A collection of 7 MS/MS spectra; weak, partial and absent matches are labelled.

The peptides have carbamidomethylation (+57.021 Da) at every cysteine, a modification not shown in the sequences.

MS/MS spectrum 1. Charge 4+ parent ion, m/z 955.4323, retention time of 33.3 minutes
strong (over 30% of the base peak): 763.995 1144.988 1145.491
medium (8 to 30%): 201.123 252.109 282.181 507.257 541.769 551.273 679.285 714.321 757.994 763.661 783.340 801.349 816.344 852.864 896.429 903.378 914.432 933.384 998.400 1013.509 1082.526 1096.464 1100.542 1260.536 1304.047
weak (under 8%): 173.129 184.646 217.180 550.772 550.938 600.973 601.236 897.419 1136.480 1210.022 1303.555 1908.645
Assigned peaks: 173.129 internal-LS-CO | 201.123 internal-LS | 252.109 b2 | 507.257 b9^2 | 541.769 b10-H2O^2 | 550.772 b10^2 | 551.273 b10^2 13C | 601.236 b5 | 714.321 b6 | 763.661 y21^3 | 763.995 y21^3 13C | 783.340 b7-H2O | 801.349 b7 | 816.344 y6 | 852.864 y16^2 | 896.429 b8-H2O | 897.419 b8-NH3 | 903.378 y7 | 914.432 b8 | 998.400 y18^2 | 1013.509 b9 | 1082.526 b10-H2O | 1096.464 y20^2 | 1100.542 b10 | 1136.480 y21-NH3^2 | 1144.988 y21^2 | 1145.491 y21^2 13C | 1303.555 y24^2 | 1304.047 y24^2 13C
Call: NHGEYLSLVSLSTEPPVMCHGGGPSTAHSH[Oxidation]EQCAR, probability 65%; NHGEYLSLVSLSTEPPVM[Oxidation]CHGGGPSTAHSHEQCAR, probability 25%

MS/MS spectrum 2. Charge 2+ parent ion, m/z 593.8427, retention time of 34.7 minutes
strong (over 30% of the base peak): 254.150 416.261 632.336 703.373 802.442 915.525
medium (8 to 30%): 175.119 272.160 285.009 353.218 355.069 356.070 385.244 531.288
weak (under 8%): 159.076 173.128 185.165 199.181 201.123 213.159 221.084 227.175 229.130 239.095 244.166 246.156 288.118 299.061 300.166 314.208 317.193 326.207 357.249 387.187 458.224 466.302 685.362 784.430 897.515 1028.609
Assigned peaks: 159.076 b2 | 173.128 internal-SI-CO | 175.119 y1 | 185.165 internal-LV-CO | 199.181 internal-IL-CO | 201.123 internal-SI | 213.159 internal-LV | 227.175 internal-IL | 229.130 y2-NH3 | 244.166 a3 | 246.156 y2 | 254.150 b3-H2O | 272.160 b3 | 288.118 internal-ATD | 300.166 y3-NH3 | 314.208 internal-SIL | 317.193 y3 | 357.249 a4 | 385.244 b4 | 387.187 internal-VATD | 416.261 y4 | 466.302 b5-H2O | 531.288 y5 | 632.336 y6 | 685.362 y7-H2O | 703.373 y7 | 784.430 y8-H2O | 802.442 y8 | 897.515 y9-H2O | 915.525 y9 | 1028.609 y10
Call: ASILVATDVAAR, probability 99%

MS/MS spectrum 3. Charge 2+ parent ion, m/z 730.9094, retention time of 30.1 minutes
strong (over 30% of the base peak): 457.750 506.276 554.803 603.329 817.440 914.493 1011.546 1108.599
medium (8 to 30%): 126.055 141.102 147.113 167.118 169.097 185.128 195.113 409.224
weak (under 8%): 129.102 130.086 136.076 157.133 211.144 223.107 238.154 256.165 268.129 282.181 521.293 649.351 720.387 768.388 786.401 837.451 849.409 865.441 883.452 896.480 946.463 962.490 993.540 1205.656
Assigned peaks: 129.102 y1-H2O | 130.086 y1-NH3 | 141.102 internal-AP-CO | 147.113 y1 | 157.133 a2 | 167.118 b2-H2O | 169.097 internal-AP | 185.128 b2 | 195.113 internal-PP | 238.154 b3-H2O | 256.165 b3 | 409.224 y8^2 | 457.750 y9^2 | 506.276 y10^2 | 521.293 y5 | 554.803 y11^2 | 603.329 y12^2 | 649.351 y6 | 720.387 y7 | 817.440 y8 | 896.480 y9-H2O | 914.493 y9 | 993.540 y10-H2O | 1011.546 y10 | 1108.599 y11 | 1205.656 y12
Call: LAAPPPPPAQSSSLK, probability 99%

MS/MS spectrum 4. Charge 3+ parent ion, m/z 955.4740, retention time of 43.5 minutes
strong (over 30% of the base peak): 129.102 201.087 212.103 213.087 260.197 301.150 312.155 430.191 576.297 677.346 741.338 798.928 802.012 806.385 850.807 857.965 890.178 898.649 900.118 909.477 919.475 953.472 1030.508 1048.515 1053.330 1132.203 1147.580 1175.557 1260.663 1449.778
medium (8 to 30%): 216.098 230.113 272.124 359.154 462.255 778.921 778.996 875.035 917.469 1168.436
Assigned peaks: 129.102 y1-H2O | 201.087 internal-AE | 212.103 b3-H2O | 213.087 internal-PD | 216.098 internal-SQ | 230.113 b3 | 260.197 y2 | 272.124 internal-AAE | 301.150 b4 | 312.155 internal-PDV | 359.154 internal-SAAE | 430.191 b5 | 462.255 y4 | 576.297 y5 | 677.346 y6 | 741.338 b8 | 806.385 y7 | 919.475 y8 | 1030.508 y9-H2O | 1048.515 y9 | 1147.580 y10 | 1260.663 y11
Call: ASAAEPDVFETSISQALVELETNSDLK, probability 99%

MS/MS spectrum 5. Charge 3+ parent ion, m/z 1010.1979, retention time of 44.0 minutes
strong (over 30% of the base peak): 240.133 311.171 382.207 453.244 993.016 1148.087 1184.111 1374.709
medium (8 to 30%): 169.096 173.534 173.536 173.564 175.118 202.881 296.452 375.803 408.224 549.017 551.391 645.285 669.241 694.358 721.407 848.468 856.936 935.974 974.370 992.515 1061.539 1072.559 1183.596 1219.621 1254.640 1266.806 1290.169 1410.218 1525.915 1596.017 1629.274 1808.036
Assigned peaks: 175.118 y1 | 240.133 internal-APA | 311.171 internal-APAA | 382.207 internal-PAAAA | 408.224 internal-PAPAA | 453.244 internal-PAAAAA | 694.358 y12^2 | 721.407 y6 | 856.936 y15^2 | 935.974 y17^2 | 992.515 y18^2 | 993.016 y18^2 13C | 1072.559 y9 | 1148.087 y21^2 | 1183.596 y22^2 | 1254.640 y24^2 | 1290.169 y25^2
Call: LPAPAAAAAPVDLSAPLDLSDVHDFSVGRR, probability 90%

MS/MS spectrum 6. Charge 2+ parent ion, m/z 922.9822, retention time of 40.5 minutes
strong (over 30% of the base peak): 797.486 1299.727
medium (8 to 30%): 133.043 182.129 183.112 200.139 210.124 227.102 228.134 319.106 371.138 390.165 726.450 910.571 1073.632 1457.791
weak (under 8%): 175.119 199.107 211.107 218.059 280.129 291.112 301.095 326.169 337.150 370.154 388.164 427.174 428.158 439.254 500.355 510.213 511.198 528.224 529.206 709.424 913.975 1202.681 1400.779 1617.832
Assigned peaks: 133.043 immonium C(cam) | 175.119 y1 | 199.107 internal-TP | 200.139 a2 | 210.124 b2-H2O | 211.107 b2-NH3 | 218.059 internal-CG | 227.102 internal-PE | 228.134 b2 | 301.095 internal-CGT-H2O | 319.106 internal-CGT | 326.169 internal-PEV | 370.154 b3-H2O | 371.138 b3-NH3 | 388.164 b3 | 390.165 internal-PEY | 427.174 b4-H2O | 428.158 b4-NH3 | 439.254 internal-PEVI | 500.355 y4 | 528.224 b5-H2O | 529.206 b5-NH3 | 709.424 y6-NH3 | 726.450 y6 | 797.486 y7 | 910.571 y8 | 913.975 precursor-H2O^2 | 1073.632 y9 | 1202.681 y10 | 1299.727 y11 | 1400.779 y12 | 1457.791 y13 | 1617.832 y14
Call: QVCGTPEYIAPEVILR, probability 99%

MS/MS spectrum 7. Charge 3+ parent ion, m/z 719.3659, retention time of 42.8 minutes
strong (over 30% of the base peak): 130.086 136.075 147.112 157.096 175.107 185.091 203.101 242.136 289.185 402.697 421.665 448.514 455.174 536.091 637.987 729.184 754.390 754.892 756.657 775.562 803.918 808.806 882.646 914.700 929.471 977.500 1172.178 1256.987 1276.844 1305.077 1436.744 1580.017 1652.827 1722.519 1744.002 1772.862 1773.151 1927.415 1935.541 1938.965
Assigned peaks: nothing assigned
Call: no peptide assigned

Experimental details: Cleaved with trypsin. The mass spectrometer used for acquisition was Orbitrap Fusion.